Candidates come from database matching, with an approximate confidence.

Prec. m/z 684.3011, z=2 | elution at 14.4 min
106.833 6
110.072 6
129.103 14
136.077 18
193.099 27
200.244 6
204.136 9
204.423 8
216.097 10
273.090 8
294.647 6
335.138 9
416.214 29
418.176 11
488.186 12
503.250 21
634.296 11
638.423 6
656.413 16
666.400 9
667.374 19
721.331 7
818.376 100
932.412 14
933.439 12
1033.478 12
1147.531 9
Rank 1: GYNTNPSMSPDGK - 99%
Bond coverage: 9 of 12
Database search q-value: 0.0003
Protein match: Translocation protein TolB (C3Y92_14110, A0A4P6HM55)
Position in protein: 341-353
Peak assignments: 204.136: y2+, 416.214: y4+, 503.250: y5+, 634.296: y6+, 721.331: y7+, 818.376: y8+, 932.412: y9+, 1033.478: y10+, 1147.531: y11+, 335.138: b3+, 129.103: y1-H2O+, 418.176: b4-H2O+, 193.099: a2+, 216.097: internal NT, 136.077: immonium Y

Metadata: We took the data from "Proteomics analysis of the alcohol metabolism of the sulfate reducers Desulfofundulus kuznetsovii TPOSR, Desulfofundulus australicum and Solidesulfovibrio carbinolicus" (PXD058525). Sample conditions: material: cells; genotype: wild type; treatment: electron donor: methanol; dose: 20 mM; medium: sulfate basal medium with cobalt and vitamin B12; time: mid-exponential phase. The proteins underwent trypsin digestion. MS2 spectra: HCD, acquired on Orbitrap Exploris 480.